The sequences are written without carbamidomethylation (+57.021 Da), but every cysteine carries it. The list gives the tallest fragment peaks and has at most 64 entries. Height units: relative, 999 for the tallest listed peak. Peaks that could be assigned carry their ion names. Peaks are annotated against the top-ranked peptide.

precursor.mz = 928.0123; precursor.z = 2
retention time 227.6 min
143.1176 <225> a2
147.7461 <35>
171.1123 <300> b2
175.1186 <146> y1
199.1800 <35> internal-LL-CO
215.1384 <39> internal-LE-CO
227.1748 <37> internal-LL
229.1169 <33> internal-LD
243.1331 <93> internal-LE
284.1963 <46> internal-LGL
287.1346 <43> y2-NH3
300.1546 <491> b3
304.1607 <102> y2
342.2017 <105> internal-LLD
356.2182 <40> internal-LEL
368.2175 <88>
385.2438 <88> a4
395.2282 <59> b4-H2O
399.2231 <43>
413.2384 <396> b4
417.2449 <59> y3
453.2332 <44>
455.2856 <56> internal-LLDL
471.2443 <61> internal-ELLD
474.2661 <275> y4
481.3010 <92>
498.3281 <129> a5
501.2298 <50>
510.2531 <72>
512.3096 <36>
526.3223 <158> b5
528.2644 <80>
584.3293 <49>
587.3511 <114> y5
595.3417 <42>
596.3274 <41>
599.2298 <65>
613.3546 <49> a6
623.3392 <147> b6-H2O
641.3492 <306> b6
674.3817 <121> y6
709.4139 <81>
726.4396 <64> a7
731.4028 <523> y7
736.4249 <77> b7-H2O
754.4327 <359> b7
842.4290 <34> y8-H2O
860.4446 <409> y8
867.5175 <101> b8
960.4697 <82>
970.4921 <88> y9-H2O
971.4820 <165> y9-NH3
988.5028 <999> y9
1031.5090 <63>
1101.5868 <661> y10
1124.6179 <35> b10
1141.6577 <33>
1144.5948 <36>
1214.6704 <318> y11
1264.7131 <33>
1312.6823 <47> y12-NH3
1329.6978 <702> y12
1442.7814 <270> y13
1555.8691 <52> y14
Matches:
* GLELLDLIQEGSLGLER (99%)
Molecular formula: C81H139N21O28; Bond coverage: 15 of 16; Precursor neutral mass: 1854.010 Da; Residues whose order the peaks leave open: G1-L2

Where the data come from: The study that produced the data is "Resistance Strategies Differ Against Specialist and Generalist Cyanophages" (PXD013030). Sample details: organism: Synechococcus; treatment: uninfected. Proteolysis: trypsin. Note that the data were acquired on Q Exactive with HCD fragmentation.